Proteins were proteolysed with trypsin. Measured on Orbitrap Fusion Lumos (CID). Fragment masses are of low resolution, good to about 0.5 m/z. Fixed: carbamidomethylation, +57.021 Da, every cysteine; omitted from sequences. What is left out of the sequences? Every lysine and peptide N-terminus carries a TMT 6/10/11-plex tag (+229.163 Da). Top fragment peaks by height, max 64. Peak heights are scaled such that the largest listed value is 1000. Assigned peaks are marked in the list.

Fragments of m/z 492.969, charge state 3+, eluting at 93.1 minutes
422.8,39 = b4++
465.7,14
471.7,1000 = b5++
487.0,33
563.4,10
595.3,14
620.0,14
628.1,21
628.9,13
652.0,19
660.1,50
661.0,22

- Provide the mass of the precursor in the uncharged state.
  1475.885 Da, the result of (m/z minus 1.00728) times 3.

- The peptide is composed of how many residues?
  Residue count: 9.

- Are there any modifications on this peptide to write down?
  Yes, it is modified: oxidation on M7.

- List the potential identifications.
  SGLKPTM[Oxidation]IR
Reliability: good, 95%
Alternative assignments: none found

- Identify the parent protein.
  Mitochondrial ornithine transporter 1 (Slc25a15, A0A0G2K309), residues 267 to 275.

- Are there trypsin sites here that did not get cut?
  Zero missed sites.

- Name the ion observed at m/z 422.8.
  m/z 422.8 corresponds to b4++, i.e. the first 4 residues (SGLK), charge 2+.